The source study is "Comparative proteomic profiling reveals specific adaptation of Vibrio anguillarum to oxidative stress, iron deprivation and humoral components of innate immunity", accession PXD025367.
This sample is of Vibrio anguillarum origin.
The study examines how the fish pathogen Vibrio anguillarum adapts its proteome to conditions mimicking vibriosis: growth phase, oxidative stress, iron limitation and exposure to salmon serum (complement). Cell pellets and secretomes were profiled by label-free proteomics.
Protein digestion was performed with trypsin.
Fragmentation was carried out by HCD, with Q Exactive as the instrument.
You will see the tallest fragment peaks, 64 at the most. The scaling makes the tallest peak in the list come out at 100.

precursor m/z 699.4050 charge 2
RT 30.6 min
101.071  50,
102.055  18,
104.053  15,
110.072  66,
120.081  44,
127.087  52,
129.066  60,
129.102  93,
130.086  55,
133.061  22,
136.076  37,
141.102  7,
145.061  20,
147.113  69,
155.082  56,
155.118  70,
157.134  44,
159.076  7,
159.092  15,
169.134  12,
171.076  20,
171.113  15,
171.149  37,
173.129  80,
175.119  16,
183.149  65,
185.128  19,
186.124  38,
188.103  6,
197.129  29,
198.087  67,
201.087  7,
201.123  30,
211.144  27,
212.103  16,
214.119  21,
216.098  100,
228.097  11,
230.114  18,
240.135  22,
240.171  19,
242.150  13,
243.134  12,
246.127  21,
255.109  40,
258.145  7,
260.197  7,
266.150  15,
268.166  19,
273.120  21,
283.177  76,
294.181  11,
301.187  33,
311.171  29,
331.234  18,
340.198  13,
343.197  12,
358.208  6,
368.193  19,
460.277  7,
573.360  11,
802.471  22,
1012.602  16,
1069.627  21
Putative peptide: AGSIGPITQIEALK
Confidence in the match: near certain
Bonds covered: 10 of 13 | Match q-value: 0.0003 | Source protein: Aconitate hydratase B (acnB, A0AAW4BFE4) | Protein positions: 214-227 | Neutral mass: 1396.795 Da | Residues whose order the peaks leave open: A1-G2, P6-I7, T8-Q9
Labelled peaks: b3 = 216.098 | y1-H2O = 129.102 | y1 = 147.113 | b3-H2O = 198.087 | b2 = 129.066 | y1-NH3 = 130.086 | a2 = 101.071 | b4-H2O = 311.171 | int GSI-H2O = 240.135 | y7 = 802.471 | y10 = 1069.627 | b5-H2O = 368.193 | int IGP = 268.166 | y3 = 331.234 | E immonium = 102.055 | y9 = 1012.602 | int ITQ = 343.197 | y5 = 573.360 | y4 = 460.277 | int GSI = 258.145 | y2 = 260.197 | a3 = 188.103